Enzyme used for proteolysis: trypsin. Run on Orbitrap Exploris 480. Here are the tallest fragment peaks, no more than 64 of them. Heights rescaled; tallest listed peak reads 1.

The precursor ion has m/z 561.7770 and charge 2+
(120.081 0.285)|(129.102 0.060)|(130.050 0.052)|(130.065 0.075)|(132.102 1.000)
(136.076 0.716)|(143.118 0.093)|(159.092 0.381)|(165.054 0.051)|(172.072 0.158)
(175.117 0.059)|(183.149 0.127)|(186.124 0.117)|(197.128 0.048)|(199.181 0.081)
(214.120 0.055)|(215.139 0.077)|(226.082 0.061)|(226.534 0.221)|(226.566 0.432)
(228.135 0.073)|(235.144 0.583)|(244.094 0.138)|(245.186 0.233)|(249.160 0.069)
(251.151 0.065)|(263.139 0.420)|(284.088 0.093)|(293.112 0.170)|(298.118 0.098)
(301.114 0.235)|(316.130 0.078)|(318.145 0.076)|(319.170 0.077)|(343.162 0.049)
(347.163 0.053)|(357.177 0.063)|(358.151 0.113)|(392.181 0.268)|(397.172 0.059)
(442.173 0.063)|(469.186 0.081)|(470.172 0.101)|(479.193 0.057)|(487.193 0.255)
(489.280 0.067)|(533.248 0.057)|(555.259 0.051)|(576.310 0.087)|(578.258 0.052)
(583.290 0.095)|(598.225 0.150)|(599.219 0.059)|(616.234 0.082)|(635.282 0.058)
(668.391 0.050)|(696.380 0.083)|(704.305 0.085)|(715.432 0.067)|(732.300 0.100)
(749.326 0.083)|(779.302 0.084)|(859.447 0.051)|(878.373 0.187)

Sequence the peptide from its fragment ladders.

For the precursor at m/z 561.7770 in charge state 2+, the neutral mass is 1121.539 Da.

b ladder from the N-terminus, baseline proton = 1.007:
b2 263.139: +262.132 = a gap that may be V + Y (this step gives no order)
b3 392.181: +129.042 = E
b4 578.258: +186.077 = W
b5 635.282: +57.024 = G
b6 749.326: +114.044 = N
b7 878.373: +129.047 = E
Remaining mass between the last b ion and MH+ - H2O: 226.16 = a gap consistent with L/I + L/I

Sequence with mass gaps: [gap 262.132]EWGNE[gap 226.16].

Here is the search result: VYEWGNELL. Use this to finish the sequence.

262.132: VY, 262.132 by calculation
226.16: LL, 226.168 by calculation
Calculated mass 1121.539 Da; observed 1121.539 Da.

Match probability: 99%
Matched peaks: 132.102: y1 | 136.076: immonium Y | 235.144: a2 | 263.139: b2 | 159.092: immonium W | 392.181: b3 | 487.193: EWGN internal | 301.114: GNE internal | 245.186: y2 | 878.373: b7 | 293.112: YE internal | 172.072: GN internal | 244.094: NE internal | 358.151: WGN internal | 732.300: b6-NH3 | 298.118: EW-H2O internal | 749.326: b6 | 316.130: EW internal | 357.177: NEL internal | 226.082: NE-H2O internal | 635.282: b5 | 479.193: YEW internal | 578.258: b4